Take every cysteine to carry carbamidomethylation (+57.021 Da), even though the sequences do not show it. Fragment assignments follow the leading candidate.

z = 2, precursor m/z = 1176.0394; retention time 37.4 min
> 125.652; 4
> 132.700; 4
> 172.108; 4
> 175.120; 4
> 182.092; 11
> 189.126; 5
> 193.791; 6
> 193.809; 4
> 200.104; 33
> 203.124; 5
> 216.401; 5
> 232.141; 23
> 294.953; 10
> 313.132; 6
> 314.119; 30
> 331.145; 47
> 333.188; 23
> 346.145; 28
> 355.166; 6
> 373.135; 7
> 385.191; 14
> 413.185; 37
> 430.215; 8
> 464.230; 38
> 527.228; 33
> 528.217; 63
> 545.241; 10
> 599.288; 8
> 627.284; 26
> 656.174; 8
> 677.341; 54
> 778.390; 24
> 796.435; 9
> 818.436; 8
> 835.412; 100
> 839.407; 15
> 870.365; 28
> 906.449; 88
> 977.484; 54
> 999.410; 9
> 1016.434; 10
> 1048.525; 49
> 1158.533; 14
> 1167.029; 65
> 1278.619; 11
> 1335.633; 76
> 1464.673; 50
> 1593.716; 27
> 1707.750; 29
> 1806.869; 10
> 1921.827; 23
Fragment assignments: 175.120 y1 +R, 232.141 y2 +G, 333.188 y3 +T, 464.230 y4 +M, 677.341 y7 +GGV, 778.390 y8 +T, 835.412 y9 +G, 906.449 y10 +A, 977.484 y11 +A, 1048.525 y12 +A, 1278.619 y14 +TE, 1335.633 y15 +G, 1464.673 y16 +E, 1593.716 y17 +E, 1707.750 y18 +N, 200.104 b2 +QA, 331.145 b3 +M, 430.215 b4 +V, 545.241 b5 +D, 1016.434 b9, 182.092 b2-H2O, 313.132 b3-H2O, 314.119 b3-NH3, 413.185 b4-NH3, 527.228 b5-H2O, 528.217 b5-NH3, 627.284 b6-NH3, 870.365 b8-NH3, 999.410 b9-NH3, 172.108 a2, 1167.029 precursor-H2O(2+), 346.145 internal-MVD, 373.135 internal-NEE
Likeliest peptide: QAMVDVNEEGTEAAAGTGGVMTGR, 99%
Mods: none; Calculated mass: 2350.0529 Da; Mass error: +4.8 ppm; Matched intensity: 88%; Protein's organism: Homo sapiens; Precursor neutral mass: 2350.064 Da; Stretches of unproven order: Q1-A2, T11-E12, G18-V20

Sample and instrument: Source organism: Homo sapiens. Method used for fragmentation: HCD.